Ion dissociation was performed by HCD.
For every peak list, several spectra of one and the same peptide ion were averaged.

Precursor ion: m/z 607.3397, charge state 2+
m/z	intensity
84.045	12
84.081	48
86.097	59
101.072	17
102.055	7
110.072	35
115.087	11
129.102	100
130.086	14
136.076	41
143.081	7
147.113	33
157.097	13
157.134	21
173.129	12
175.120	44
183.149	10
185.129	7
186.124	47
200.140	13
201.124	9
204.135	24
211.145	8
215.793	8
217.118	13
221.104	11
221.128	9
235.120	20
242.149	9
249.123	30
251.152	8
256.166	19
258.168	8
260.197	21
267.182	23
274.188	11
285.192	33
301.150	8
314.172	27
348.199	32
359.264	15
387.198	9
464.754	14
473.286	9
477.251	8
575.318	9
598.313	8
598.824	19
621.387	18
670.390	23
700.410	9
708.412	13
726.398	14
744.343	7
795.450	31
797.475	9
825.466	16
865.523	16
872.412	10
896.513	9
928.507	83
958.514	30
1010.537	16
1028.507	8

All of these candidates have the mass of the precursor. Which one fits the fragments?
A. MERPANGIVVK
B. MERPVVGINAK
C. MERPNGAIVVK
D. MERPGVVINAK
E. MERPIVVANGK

E

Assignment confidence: 99%
Fragment annotation: [(129.102, "y1-18"), (86.097, "L/I immonium"), (84.081, "K-17 immonium"), (186.124, "y2-18"), (147.113, "y1"), (314.172, "b5(2+)"), (204.135, "y2"), (598.824, "p-17(2+)"), (825.466, "b7"), (1010.537, "b9"), (130.086, "y1-17"), (726.398, "b6"), (708.412, "b6-18"), (84.045, "E-18 immonium"), (700.410, "y7"), (896.513, "b8"), (797.475, "y8"), (598.313, "p-18(2+)"), (301.150, "y3-17"), (102.055, "E immonium")]